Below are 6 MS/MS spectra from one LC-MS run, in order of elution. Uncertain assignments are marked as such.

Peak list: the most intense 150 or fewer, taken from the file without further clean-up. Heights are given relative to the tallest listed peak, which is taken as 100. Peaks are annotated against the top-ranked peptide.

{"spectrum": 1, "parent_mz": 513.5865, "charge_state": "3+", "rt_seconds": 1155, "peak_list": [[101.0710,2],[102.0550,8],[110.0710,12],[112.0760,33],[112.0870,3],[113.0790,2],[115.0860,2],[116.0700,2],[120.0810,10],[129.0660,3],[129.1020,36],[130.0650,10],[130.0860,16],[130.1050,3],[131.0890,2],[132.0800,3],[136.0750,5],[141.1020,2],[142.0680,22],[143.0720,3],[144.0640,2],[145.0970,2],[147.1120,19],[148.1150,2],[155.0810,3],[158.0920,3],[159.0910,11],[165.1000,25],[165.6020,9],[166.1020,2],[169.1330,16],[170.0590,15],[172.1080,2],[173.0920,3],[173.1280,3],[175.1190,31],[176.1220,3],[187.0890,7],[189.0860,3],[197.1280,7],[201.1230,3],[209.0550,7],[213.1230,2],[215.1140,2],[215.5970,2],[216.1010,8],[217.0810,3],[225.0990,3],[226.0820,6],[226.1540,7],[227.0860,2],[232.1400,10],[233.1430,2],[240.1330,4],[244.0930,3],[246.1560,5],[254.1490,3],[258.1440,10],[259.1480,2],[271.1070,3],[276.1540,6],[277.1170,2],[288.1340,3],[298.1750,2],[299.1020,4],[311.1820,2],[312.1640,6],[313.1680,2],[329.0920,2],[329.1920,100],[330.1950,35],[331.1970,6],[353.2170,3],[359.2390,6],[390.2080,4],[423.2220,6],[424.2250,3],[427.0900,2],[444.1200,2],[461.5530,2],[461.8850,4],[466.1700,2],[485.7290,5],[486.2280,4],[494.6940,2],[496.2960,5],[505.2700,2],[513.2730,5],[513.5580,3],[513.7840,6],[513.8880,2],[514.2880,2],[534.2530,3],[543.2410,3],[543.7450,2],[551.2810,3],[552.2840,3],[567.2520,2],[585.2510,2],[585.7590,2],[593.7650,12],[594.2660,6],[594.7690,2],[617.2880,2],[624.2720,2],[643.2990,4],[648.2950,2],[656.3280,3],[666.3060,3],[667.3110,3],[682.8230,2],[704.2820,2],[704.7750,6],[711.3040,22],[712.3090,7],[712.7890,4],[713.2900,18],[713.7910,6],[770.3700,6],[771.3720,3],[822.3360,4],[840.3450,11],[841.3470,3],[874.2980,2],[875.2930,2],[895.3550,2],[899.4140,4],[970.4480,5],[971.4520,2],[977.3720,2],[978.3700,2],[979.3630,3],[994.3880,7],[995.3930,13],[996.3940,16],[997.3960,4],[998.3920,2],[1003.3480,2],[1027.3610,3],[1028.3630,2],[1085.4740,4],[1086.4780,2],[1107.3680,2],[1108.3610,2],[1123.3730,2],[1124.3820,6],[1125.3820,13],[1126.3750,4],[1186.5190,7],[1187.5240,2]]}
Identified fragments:
175.1190: y1
246.1560: y2
359.2390: y3
496.2960: y4
656.3280: y5
770.3700: y6
899.4140: y7
970.4480: y8
485.7290: y8^2
1085.4740: y9
543.2410: y9^2
1186.5190: y10
593.7650: y10^2
643.2990: y11^2
461.5530: y12^3
254.1490: b2
353.2170: b3
158.0920: y1-NH3
585.2510: y10-NH3^2
551.2810: b5-H2O
129.1020: a1
226.1540: a2
298.1750: int PVT
102.0550: immonium E
110.0710: immonium H
112.0870: immonium R-NH3
130.1050: a1 isotope
176.1220: y1 isotope
461.8850: y12^3 isotope
486.2280: y8^2 isotope
543.7450: y9^2 isotope
594.2660: y10^2 isotope
594.7690: y10^2 2nd isotope
771.3720: y6 isotope
971.4520: y8 isotope
1086.4780: y9 isotope
1187.5240: y10 isotope
ID: K[+27.9949]PVTDAENC[+57.0215]HLAR, 80%

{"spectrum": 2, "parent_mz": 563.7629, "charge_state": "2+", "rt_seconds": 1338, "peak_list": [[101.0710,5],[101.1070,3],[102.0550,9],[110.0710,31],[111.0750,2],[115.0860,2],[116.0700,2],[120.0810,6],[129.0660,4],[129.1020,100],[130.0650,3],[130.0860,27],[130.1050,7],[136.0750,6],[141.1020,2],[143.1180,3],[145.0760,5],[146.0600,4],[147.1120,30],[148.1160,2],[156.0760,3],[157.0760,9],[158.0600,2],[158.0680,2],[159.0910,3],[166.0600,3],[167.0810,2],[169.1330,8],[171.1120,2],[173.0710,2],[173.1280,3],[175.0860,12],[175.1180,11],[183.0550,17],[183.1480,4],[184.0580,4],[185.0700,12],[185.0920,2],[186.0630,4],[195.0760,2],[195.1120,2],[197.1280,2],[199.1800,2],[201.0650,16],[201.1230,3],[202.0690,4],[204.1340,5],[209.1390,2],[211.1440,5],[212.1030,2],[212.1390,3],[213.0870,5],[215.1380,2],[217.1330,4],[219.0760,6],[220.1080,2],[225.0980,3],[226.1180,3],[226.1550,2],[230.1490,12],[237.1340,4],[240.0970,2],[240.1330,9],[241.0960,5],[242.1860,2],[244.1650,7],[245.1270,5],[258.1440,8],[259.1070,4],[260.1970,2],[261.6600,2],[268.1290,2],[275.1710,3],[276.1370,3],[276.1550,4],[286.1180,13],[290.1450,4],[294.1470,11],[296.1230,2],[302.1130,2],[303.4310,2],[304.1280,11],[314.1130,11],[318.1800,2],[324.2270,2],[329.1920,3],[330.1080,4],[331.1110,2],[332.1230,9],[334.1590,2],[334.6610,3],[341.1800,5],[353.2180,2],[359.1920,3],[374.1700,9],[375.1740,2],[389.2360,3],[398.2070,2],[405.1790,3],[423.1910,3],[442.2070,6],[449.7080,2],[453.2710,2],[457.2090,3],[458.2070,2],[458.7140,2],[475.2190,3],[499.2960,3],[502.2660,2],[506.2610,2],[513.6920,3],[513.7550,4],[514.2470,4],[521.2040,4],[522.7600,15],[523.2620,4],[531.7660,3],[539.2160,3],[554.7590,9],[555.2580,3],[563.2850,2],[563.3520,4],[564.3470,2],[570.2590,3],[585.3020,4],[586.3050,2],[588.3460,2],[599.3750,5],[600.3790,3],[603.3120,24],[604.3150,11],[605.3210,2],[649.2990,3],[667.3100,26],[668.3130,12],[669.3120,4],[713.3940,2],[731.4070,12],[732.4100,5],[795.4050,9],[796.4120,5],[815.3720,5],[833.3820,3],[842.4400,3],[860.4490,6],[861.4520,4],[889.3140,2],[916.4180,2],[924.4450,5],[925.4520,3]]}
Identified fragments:
147.1120: y1
294.1470: y2
423.1910: y3
570.2590: y4
667.3100: y5
334.1590: y5^2
795.4050: y6
398.2070: y6^2
924.4450: y7
332.1230: b2
833.3820: b6
129.1020: y1-H2O
130.0860: y1-NH3
230.1490: y2-CH4SO
276.1370: y2-H2O
359.1920: y3-CH4SO
405.1790: y3-H2O
506.2610: y4-CH4SO
603.3120: y5-CH4SO
649.2990: y5-H2O
731.4070: y6-CH4SO
860.4490: y7-CH4SO
314.1130: b2-H2O
442.2070: b3-H2O
815.3720: b6-H2O
916.4180: b7-CH4SO
175.0860: a1
304.1280: a2
531.7660: precursor-CH4SO^2
554.7590: precursor-H2O^2
374.1700: int PFE
502.2660: int EKPF
521.2040: int PFEM[+15.9949]
101.1070: immonium K
102.0550: immonium E
120.0810: immonium F
159.0910: immonium W
130.1050: y1-H2O isotope
148.1160: y1 isotope
375.1740: int PFE isotope
555.2580: precursor-H2O^2 isotope
604.3150: y5-CH4SO isotope
605.3210: y5-CH4SO 2nd isotope
668.3130: y5 isotope
669.3120: y5 2nd isotope
732.4100: y6-CH4SO isotope
796.4120: y6 isotope
861.4520: y7-CH4SO isotope
925.4520: y7 isotope
ID: W[+15.9949]EKPFEM[+15.9949]K, 90%
Elemental formula: C52H75N11O15S | Mass error: -4.6 ppm | Matched intensity: 52% | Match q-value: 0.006

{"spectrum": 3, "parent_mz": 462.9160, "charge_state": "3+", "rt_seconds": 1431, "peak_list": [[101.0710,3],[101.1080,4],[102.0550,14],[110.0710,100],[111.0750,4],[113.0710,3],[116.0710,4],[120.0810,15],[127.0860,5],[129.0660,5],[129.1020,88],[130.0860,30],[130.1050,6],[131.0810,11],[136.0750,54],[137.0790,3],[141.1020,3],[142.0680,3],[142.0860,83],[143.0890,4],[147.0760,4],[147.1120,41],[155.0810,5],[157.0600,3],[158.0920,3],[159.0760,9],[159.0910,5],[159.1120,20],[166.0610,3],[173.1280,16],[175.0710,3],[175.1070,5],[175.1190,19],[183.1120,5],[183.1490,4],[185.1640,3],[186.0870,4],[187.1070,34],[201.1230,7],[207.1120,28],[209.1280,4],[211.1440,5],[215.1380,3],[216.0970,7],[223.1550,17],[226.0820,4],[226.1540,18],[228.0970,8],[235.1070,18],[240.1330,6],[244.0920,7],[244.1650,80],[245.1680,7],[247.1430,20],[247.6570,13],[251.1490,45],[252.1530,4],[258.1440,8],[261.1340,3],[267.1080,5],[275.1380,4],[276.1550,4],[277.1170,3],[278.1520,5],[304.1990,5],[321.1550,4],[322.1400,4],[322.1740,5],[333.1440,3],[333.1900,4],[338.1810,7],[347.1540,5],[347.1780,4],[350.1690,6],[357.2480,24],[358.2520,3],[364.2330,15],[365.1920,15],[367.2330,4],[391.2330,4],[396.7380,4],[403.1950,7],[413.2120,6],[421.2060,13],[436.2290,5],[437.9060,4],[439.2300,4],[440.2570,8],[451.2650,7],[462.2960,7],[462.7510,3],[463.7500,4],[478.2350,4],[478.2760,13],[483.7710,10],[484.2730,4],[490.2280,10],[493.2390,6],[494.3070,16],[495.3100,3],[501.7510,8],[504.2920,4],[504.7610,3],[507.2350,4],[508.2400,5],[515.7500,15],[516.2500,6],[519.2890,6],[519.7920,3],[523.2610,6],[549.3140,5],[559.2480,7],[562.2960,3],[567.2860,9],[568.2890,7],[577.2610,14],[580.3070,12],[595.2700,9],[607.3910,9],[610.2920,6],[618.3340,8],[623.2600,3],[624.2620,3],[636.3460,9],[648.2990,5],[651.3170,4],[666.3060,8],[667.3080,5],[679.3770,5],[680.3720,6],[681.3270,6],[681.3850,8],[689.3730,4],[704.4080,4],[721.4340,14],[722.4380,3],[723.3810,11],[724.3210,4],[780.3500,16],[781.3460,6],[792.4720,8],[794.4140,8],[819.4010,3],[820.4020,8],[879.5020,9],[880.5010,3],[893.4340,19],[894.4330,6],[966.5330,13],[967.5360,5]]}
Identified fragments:
147.1120: y1
244.1650: y2
357.2480: y3
494.3070: y4
247.6570: y4^2
607.3910: y5
304.1990: y5^2
721.4340: y6
792.4720: y7
396.7380: y7^2
879.5020: y8
440.2570: y8^2
966.5330: y9
483.7710: y9^2
519.2890: y10^2
350.1690: b2
421.2060: b3
508.2400: b4
595.2700: b5
666.3060: b6
780.3500: b7
893.4340: b8
515.7500: b9^2
129.1020: y1-H2O
130.0860: y1-NH3
226.1540: y2-H2O
704.4080: y6-NH3
333.1440: b2-NH3
403.1950: b3-H2O
490.2280: b4-H2O
577.2610: b5-H2O
648.2990: b6-H2O
507.2350: b9-NH3^2
159.1120: a1
322.1740: a2
131.0810: int AS-CO
147.0760: int SS-CO
157.0600: int SS-H2O
158.0920: int AN-CO
159.0760: int AS
175.0710: int SS
183.1490: int LP-CO
186.0870: int AN
207.1120: int YA-CO
211.1440: int LP
223.1550: int LH-CO
235.1070: int YA
251.1490: int LH
322.1400: int YAS
364.2330: int LHL
365.1920: int NLH
436.2290: int ANLH
478.2760: int NLHL
101.1080: immonium K
110.0710: immonium H
136.0750: immonium Y
111.0750: immonium H isotope
130.1050: y1-H2O isotope
137.0790: immonium Y isotope
245.1680: y2 isotope
252.1530: int LH isotope
358.2520: y3 isotope
484.2730: y9^2 isotope
495.3100: y4 isotope
516.2500: b9^2 isotope
519.7920: y10^2 isotope
667.3080: b6 isotope
722.4380: y6 isotope
880.5010: y8 isotope
894.4330: b8 isotope
967.5360: y9 isotope
ID: K[+58.0055]YASSANLHLPK, 75%

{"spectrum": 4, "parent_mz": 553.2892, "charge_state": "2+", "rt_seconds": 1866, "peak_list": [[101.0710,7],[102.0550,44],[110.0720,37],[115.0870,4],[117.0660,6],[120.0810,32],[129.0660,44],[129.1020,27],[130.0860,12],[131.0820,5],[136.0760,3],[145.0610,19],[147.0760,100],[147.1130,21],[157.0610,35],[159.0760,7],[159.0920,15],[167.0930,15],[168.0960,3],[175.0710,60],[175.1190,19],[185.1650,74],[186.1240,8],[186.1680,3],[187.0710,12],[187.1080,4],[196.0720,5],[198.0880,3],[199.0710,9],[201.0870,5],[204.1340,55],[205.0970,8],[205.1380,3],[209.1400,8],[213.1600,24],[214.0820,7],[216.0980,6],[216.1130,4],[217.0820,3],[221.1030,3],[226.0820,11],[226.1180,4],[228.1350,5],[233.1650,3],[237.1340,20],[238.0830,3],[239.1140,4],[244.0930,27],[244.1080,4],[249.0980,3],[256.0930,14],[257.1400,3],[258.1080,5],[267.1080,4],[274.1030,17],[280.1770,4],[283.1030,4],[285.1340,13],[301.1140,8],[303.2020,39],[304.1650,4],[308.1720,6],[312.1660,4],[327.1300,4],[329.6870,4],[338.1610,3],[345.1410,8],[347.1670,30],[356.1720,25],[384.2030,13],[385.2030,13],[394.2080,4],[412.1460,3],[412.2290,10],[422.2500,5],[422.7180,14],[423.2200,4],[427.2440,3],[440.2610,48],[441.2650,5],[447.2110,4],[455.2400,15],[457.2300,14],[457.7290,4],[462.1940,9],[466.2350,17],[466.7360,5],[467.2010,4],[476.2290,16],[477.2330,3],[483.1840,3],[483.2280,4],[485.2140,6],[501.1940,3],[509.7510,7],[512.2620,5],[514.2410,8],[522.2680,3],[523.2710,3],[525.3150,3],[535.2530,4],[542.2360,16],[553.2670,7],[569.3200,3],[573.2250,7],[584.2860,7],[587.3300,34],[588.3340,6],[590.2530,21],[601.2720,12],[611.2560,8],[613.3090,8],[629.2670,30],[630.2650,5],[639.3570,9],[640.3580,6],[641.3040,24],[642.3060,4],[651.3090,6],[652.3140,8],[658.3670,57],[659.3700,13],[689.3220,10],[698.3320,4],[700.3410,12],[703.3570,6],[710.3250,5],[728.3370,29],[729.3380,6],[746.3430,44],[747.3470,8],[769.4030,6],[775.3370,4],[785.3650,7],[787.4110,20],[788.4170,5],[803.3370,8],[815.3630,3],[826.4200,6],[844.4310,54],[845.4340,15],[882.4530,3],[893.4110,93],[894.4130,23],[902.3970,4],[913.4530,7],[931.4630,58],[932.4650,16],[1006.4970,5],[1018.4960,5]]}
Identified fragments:
175.1190: y1
347.1670: y3
462.1940: y4
590.2530: y5
689.3220: y6
746.3430: y7
893.4110: y8
447.2110: y8^2
1006.4970: y9
213.1600: b2
573.2250: y5-NH3
728.3370: y7-H2O
185.1650: a2
301.1140: int QDG
304.1650: int FGV
101.0710: immonium Q
120.0810: immonium F
186.1680: a2 isotope
729.3380: y7-H2O isotope
747.3470: y7 isotope
894.4130: y8 isotope
ID: VIFGVQDGDR, 99%
Elemental formula: C48H76N14O16 | Mass error: +6.8 ppm | Matched intensity: 22% | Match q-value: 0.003 | Specificity: one end was not made by the enzyme

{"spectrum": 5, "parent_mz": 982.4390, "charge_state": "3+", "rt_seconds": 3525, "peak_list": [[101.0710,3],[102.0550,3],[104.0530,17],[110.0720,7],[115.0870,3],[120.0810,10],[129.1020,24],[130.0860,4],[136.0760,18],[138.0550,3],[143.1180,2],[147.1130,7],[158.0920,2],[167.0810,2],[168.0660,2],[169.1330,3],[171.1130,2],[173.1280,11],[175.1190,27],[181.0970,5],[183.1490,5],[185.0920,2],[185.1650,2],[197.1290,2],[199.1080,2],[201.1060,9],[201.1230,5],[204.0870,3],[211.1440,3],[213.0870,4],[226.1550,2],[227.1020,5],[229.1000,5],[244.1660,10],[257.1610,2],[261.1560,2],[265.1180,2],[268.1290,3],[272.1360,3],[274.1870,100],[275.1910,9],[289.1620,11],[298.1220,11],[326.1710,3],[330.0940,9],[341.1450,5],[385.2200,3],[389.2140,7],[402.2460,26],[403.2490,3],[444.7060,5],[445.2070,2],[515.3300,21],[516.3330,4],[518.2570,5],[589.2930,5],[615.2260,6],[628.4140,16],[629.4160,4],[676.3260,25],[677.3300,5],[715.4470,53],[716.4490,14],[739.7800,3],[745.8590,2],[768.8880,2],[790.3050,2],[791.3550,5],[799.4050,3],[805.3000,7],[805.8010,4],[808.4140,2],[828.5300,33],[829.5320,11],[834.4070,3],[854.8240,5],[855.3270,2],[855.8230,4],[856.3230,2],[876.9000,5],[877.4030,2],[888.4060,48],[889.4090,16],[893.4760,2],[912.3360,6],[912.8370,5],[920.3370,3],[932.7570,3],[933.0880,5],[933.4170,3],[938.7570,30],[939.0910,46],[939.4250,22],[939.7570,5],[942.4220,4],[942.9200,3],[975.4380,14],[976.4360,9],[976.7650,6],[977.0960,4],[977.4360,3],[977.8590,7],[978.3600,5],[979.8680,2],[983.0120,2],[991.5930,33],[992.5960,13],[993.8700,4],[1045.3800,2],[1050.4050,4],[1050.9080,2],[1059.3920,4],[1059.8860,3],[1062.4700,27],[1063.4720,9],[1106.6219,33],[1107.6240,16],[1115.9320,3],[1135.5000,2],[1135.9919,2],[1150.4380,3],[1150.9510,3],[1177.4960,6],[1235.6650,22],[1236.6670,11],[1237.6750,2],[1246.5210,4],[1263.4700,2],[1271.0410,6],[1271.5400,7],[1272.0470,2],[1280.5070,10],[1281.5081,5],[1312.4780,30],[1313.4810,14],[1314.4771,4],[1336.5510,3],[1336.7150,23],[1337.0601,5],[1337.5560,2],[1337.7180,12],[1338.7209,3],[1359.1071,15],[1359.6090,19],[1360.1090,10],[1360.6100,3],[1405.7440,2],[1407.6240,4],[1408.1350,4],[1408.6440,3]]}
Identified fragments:
175.1190: y1
289.1620: y2
402.2460: y3
515.3300: y4
628.4140: y5
715.4470: y6
828.5300: y7
991.5930: y8
1106.6219: y9
1235.6650: y10
1336.7150: y11
158.0920: y1-NH3
272.1360: y2-NH3
385.2200: y3-NH3
1050.4050: b16-H2O^2
102.0550: immonium E
104.0530: immonium M
136.0760: immonium Y
403.2490: y3 isotope
516.3330: y4 isotope
629.4160: y5 isotope
716.4490: y6 isotope
829.5320: y7 isotope
992.5960: y8 isotope
1050.9080: b16-H2O^2 isotope
1107.6240: y9 isotope
1236.6670: y10 isotope
1237.6750: y10 2nd isotope
1337.7180: y11 isotope
1338.7209: y11 2nd isotope
ID: C[+57.0215]C[+57.0215]TK[+57.0215]PESERM[+15.9949]PC[+57.0215]TEDYLSLILNR, 30%

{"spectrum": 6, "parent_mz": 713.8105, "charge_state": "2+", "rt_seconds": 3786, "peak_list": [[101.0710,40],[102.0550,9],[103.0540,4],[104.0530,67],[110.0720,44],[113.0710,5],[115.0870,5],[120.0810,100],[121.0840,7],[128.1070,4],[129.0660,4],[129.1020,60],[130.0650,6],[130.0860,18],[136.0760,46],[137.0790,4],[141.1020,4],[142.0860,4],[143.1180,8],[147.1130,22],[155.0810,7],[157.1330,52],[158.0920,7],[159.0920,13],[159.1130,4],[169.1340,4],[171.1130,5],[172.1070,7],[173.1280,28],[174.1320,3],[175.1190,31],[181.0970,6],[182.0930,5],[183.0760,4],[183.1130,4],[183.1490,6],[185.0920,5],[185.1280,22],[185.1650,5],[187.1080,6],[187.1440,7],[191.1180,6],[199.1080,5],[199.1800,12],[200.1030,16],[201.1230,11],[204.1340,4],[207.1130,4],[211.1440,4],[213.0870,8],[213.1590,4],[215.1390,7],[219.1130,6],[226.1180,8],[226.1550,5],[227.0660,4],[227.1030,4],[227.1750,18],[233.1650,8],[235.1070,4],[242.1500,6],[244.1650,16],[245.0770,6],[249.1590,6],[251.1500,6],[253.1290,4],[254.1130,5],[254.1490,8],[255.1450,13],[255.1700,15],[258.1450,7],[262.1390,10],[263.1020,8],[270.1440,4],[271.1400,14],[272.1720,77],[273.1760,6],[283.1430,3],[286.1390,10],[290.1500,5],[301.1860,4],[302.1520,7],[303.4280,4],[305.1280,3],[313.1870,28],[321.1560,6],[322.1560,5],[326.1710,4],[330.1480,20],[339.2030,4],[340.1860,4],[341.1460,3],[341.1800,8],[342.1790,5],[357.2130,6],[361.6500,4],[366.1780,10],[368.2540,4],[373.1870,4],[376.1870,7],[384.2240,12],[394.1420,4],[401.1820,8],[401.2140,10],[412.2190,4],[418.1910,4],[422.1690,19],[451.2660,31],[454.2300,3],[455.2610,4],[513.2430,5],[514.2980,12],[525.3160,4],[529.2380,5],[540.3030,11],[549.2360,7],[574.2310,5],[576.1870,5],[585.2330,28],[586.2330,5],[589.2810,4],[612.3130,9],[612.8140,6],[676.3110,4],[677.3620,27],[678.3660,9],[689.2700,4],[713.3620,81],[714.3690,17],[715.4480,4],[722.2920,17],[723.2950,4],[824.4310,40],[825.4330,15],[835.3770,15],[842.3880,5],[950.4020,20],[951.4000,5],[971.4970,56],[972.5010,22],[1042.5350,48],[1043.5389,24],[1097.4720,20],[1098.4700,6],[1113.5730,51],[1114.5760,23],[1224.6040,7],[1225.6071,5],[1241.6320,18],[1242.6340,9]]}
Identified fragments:
147.1130: y1
262.1390: y2
422.1690: y3
585.2330: y4
722.2920: y5
361.6500: y5^2
835.3770: y6
418.1910: y6^2
950.4020: y7
1097.4720: y8
549.2360: y8^2
142.0860: b1
199.1080: b2
330.1480: b3
842.3880: b7
129.1020: y1-H2O
130.0860: y1-NH3
181.0970: b2-H2O
574.2310: b5-H2O
171.1130: a2
302.1520: a3
366.1780: int DLH
376.1870: int FDL
394.1420: int MFD
513.2430: int FDLH
529.2380: int DLHY
576.1870: int HYC[+57.0215]D
104.0530: immonium M
110.0720: immonium H
120.0810: immonium F
136.0760: immonium Y
121.0840: immonium F isotope
137.0790: immonium Y isotope
586.2330: y4 isotope
723.2950: y5 isotope
951.4000: y7 isotope
1098.4700: y8 isotope
ID: [+27.9949]-LGMFDLHYC[+57.0215]DK, 75%

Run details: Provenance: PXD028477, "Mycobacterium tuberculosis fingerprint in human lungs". The study's record names Homo sapiens and Mycobacterium tuberculosis H37Rv. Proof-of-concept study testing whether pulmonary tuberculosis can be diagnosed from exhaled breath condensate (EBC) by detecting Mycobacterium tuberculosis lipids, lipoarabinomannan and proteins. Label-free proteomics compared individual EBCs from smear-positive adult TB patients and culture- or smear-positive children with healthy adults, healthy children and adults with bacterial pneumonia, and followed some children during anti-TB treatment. Recorded for this sample: material: exhaled breath condensate; extract: total protein, trypsin digest. Digestion of the proteins employed trypsin. The data come from Q Exactive HF-X.